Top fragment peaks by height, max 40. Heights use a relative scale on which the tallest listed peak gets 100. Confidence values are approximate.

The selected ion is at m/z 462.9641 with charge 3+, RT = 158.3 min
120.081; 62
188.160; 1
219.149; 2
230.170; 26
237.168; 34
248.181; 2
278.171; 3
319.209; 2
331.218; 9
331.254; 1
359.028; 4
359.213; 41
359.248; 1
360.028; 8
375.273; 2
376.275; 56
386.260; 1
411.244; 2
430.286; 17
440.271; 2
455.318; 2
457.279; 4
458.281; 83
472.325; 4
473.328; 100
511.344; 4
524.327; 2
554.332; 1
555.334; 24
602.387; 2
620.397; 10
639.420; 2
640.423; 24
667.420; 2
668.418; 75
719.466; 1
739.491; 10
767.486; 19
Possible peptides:
1. [TMT6plex]-EVPLVFPK[TMT6plex] (prob. 99%)
Formula: C62[13C]8H113N11[15N]2O15
Precursor error: +1.2 ppm
Matched intensity: 93%
Measured neutral mass: 1385.870 Da
Order taken from the database: none
Fragment matches: 120.081 -> imm. F, 230.170 -> cleaved tag, 237.168 -> y2^2, 331.218 -> a1, 359.213 -> b1, 359.248 -> y1-NH3, 376.275 -> y1, 430.286 -> a2, 440.271 -> b2-H2O, 455.318 -> y2-H2O, 457.279 -> int PLVF, 458.281 -> b2, 473.328 -> y2, 554.332 -> int PLVFP, 555.334 -> b3, 602.387 -> y3-H2O, 620.397 -> y3, 640.423 -> a4, 668.418 -> b4, 719.466 -> y4, 739.491 -> a5, 767.486 -> b5

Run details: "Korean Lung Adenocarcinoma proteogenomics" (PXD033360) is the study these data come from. This one is from Homo sapiens. Recorded for this sample: material: lung tissue; clinical group: never-smoker lung adenocarcinoma without EGFR or ALK alteration; extract: tryptic peptides, high-pH reversed-phase fraction, global proteome; fraction: 16. Digestion: trypsin. Mass spectrometer Q Exactive, fragmentation HCD.